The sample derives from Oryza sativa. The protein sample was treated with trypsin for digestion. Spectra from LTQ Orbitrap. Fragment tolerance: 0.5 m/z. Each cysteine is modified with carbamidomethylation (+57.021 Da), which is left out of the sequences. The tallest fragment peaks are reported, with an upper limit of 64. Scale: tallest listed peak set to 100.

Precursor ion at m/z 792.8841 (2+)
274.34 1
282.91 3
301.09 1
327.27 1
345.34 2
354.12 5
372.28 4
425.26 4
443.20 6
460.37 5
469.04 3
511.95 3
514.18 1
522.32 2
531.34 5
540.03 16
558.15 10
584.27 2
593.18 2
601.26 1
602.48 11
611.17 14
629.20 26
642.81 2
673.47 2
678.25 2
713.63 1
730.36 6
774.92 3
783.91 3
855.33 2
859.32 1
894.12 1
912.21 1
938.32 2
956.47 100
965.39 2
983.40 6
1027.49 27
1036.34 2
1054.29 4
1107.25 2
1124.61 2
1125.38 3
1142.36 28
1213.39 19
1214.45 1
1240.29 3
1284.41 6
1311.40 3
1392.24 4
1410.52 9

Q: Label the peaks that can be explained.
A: 460.37: y4 | 531.34: y5 +A | 602.48: y6 +A | 730.36: y8 +GA | 956.47: y10 +PE | 1027.49: y11 +A | 1142.36: y12 +D | 1213.39: y13 +A | 1284.41: y14 +A | 678.25: y15²⁺ +A | 372.28: b5 | 558.15: b7 +AD | 629.20: b8 +A | 855.33: b10 +PE | 983.40: b12 +GA | 1054.29: b13 +A | 1311.40: b16 +ADA | 1410.52: b17 +V | 938.32: y10-H2O | 1124.61: y12-H2O | 282.91: b4-H2O | 354.12: b5-H2O | 425.26: b6-H2O | 540.03: b7-H2O | 611.17: b8-H2O | 1036.34: b13-H2O | 783.91: p-H2O²⁺ | 1214.45: y13 iso1

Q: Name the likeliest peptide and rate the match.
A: ASAAAADAPEGAAADAVR
Assignment confidence: 0.99
Lower-ranked matches: none found

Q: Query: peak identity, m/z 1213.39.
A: Peak m/z 1213.39 -> y13: the last 13 residues (ADAPEGAAADAVR), charge 1+.

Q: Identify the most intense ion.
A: That's y10 at m/z 956.47, in other words the last 10 residues (PEGAAADAVR), charge 1+.